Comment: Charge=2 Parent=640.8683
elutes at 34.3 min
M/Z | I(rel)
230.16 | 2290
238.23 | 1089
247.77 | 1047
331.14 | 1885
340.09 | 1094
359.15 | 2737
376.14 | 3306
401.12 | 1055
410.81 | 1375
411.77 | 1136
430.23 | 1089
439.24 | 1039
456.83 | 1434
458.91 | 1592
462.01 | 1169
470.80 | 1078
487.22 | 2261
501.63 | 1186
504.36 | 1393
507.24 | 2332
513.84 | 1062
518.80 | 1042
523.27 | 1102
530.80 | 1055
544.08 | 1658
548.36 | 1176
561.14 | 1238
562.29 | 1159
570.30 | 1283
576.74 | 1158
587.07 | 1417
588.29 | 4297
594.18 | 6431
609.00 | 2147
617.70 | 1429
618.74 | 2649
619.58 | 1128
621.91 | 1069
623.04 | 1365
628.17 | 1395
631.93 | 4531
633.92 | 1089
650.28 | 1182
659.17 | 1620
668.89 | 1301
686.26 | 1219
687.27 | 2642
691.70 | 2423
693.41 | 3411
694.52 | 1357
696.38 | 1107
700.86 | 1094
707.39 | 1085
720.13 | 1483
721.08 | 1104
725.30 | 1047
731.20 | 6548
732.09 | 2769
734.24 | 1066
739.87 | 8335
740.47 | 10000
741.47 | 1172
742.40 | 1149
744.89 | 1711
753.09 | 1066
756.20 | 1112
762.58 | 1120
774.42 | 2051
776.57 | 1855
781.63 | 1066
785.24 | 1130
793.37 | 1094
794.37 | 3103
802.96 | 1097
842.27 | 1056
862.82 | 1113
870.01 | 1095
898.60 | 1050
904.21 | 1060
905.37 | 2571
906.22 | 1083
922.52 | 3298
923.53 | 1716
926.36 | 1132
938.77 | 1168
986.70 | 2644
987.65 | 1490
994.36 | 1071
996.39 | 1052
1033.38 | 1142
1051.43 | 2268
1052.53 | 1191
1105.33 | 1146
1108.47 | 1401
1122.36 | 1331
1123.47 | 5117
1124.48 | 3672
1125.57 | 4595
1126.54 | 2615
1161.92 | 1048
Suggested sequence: [+229.1629]-EQTVSMK[+229.1629], 99%
PTMs: a TMT 6/10/11-plex tag on the N-terminus and a TMT 6/10/11-plex tag on K7
Precursor mass error: +0.7 ppm
Backbone bonds with an ion: 6 of 6
Species: Homo sapiens
Peak annotations:
376.14 → y1
507.24 → y2
594.18 → y3
693.41 → y4
794.37 → y5
922.52 → y6
359.15 → b1
487.22 → b2
588.29 → b3
687.27 → b4
774.42 → b5
905.37 → b6
570.30 → b3-H2O
331.14 → a1
631.93 → precursor-H2O++
694.52 → y4 isotope
906.22 → b6 isotope
923.53 → y6 isotope

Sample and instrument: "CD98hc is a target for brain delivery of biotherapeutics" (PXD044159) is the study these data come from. organism=Homo sapiens. Digested with trypsin. MS2 spectra: CID, acquired on Orbitrap Fusion. Expect fragment mass errors of up to 0.5 m/z.